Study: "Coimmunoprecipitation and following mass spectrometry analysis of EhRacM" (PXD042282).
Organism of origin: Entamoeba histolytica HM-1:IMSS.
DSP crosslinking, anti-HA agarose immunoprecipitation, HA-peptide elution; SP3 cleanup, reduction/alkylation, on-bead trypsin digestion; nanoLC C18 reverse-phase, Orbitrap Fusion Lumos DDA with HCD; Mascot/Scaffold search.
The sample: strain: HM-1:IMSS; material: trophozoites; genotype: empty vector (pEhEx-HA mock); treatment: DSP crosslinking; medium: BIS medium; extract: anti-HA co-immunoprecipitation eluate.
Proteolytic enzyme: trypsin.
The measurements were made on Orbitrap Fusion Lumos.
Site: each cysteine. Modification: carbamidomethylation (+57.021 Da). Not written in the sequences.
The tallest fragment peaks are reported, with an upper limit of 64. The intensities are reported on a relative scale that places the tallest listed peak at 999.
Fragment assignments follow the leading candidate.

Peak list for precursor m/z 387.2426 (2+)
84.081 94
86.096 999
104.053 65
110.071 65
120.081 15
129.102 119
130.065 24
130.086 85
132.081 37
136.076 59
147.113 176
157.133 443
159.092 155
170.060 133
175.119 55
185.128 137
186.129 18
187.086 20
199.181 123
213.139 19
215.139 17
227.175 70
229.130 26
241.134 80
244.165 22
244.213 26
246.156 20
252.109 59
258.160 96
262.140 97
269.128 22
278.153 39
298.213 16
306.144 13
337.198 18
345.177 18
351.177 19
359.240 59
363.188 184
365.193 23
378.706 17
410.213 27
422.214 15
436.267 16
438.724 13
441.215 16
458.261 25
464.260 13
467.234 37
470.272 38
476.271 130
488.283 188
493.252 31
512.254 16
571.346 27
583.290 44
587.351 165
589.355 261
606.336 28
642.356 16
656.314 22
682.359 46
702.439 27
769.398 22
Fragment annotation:
y1 +K	147.113
y2 +D	262.140
y3 +T	363.188
y4 +L	476.271
y5 +L	589.355
y6 +L	702.439
b2 +AL	185.128
b3 +L	298.213
y1-H2O	129.102
y1-NH3	130.086
y3-H2O	345.177
y4-H2O	458.261
y5-H2O	571.346
a2	157.133
internal-LT	215.139
imm K-NH3	84.081
imm L/I	86.096
Interpretation: ALLLTDK (0.99)
Mods: none | Matched intensity: 57% | Cleavages seen: 6 of 6 | Source protein: Unconventional myosin IB (EHI_110810, C4LUC7) | Precursor neutral mass: 772.471 Da
Probable second peptide in the scan: ILGGHVAAYMK [z=3] - b2 227.175, y2 278.153, y3 441.215, y4 512.254, y5 583.290, y6 682.359